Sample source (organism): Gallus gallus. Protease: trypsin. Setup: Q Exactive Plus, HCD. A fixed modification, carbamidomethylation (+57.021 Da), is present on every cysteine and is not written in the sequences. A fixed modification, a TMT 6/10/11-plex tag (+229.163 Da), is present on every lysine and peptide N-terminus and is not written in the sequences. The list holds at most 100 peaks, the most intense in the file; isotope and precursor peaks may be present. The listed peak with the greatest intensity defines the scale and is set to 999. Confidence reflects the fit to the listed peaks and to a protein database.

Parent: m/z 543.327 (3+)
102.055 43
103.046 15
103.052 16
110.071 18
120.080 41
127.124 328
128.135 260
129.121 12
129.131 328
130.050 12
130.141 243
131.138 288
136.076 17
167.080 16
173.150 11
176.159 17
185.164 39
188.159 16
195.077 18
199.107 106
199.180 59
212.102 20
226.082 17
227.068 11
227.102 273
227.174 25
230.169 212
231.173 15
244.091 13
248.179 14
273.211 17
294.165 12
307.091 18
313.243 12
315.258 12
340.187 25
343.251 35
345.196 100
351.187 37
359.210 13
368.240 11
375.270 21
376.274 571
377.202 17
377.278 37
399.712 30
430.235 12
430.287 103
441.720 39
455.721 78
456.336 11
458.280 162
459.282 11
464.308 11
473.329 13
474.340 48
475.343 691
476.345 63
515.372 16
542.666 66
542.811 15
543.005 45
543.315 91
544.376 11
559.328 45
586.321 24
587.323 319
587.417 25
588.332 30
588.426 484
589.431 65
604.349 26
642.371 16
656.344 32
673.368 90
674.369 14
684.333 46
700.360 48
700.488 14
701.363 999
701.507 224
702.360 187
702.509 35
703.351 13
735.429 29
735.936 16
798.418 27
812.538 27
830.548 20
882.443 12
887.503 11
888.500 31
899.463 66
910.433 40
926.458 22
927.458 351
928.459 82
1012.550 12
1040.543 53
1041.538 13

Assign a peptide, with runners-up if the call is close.
DIENPEIIVK 99%

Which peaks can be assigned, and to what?
376.274 (y1); 475.343 (y2); 588.426 (y3); 701.507 (y4); 830.548 (y5); 464.308 (y6²⁺); 345.196 (b1); 458.280 (b2); 587.323 (b3); 701.363 (b4); 798.418 (b5); 927.458 (b6); 1040.543 (b7); 812.538 (y5-H2O); 684.333 (b4-NH3); 910.433 (b6-NH3); 430.287 (a2); 559.328 (a3); 673.368 (a4); 899.463 (a6); 1012.550 (a7); 199.107 (int. PE-CO); 199.180 (int. II-CO); 212.102 (int. NP); 226.082 (int. EN-H2O); 227.102 (int. PE); 227.174 (int. II); 244.091 (int. EN); 340.187 (int. PEI); 102.055 (Imm-E); 230.169 (whole tag); 127.124 (reporter ion); 128.135 (reporter ion); 129.131 (reporter ion); 130.141 (reporter ion); 131.138 (reporter ion); 231.173 (whole tag isotope); 377.278 (y1 isotope); 459.282 (b2 isotope); 476.345 (y2 isotope); 589.431 (y3 isotope); 674.369 (a4 isotope); 702.360 (b4 isotope); 702.509 (y4 isotope); 928.459 (b6 isotope); 1041.538 (b7 isotope)

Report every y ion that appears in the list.
y1, y2, y3, y4, y5 and y6.